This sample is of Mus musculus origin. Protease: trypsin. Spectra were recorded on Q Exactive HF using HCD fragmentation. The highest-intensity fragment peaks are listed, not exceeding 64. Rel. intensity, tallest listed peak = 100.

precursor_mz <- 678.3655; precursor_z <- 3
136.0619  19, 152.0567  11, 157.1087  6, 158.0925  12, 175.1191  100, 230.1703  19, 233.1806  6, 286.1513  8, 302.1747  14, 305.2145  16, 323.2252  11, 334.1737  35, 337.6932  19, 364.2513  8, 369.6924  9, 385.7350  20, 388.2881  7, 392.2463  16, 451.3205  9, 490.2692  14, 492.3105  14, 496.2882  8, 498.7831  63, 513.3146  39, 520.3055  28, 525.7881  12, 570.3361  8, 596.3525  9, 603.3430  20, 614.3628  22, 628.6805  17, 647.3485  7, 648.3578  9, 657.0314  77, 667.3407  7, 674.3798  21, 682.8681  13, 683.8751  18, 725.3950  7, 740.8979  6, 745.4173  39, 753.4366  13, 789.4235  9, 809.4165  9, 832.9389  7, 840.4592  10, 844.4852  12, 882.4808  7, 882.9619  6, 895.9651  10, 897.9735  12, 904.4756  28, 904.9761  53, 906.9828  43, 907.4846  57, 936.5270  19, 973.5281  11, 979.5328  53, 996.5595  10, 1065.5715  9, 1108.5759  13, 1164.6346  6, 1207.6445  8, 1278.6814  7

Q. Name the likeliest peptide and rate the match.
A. [TMTpro]-SQM[Oxidation]AAVEPERTPLQR (0.99)

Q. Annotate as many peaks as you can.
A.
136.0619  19 ?, 152.0567  11 ?, 157.1087  6 y1-18, 158.0925  12 y1-17, 175.1191  100 y1, 230.1703  19 ?, 233.1806  6 ?, 286.1513  8 y2-17, 302.1747  14 ?, 305.2145  16 intact tag, 323.2252  11 ?, 334.1737  35 ?, 337.6932  19 ?, 364.2513  8 a1, 369.6924  9 ?, 385.7350  20 y6^2, 388.2881  7 ?, 392.2463  16 b1, 451.3205  9 ?, 490.2692  14 y8-17^2, 492.3105  14 a2, 496.2882  8 y4-17, 498.7831  63 y8^2, 513.3146  39 y4, 520.3055  28 b2, 525.7881  12 ?, 570.3361  8 ?, 596.3525  9 y5-18, 603.3430  20 b3-64, 614.3628  22 y5, 628.6805  17 ?, 647.3485  7 ?, 648.3578  9 y11^2, 657.0314  77 parent-64^3, 667.3407  7 b3, 674.3798  21 b4-64, 682.8681  13 ?, 683.8751  18 y12^2, 725.3950  7 ?, 740.8979  6 ?, 745.4173  39 b5-64, 753.4366  13 y6-17, 789.4235  9 ?, 809.4165  9 b5, 832.9389  7 ?, 840.4592  10 ?, 844.4852  12 b6-64, 882.4808  7 y7-17, 882.9619  6 ?, 895.9651  10 ?, 897.9735  12 ?, 904.4756  28 ?, 904.9761  53 ?, 906.9828  43 ?, 907.4846  57 ?, 936.5270  19 ?, 973.5281  11 b7-64, 979.5328  53 y8-17, 996.5595  10 y8, 1065.5715  9 ?, 1108.5759  13 y9-17, 1164.6346  6 ?, 1207.6445  8 y10-17, 1278.6814  7 y11-17

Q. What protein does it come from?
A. Sarcoplasmic/endoplasmic reticulum calcium ATPase 3 (Atp2a3, Q64518), residues 237 to 251.

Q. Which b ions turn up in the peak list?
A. b1, b2, b3 and b5.

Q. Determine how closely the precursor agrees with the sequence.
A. The error is +2.5 ppm relative to the theoretical m/z of 678.3638.

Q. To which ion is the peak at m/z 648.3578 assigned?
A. m/z 648.3578, ion y11^2, the last 11 residues (AVEPERTPLQR), charge 2+.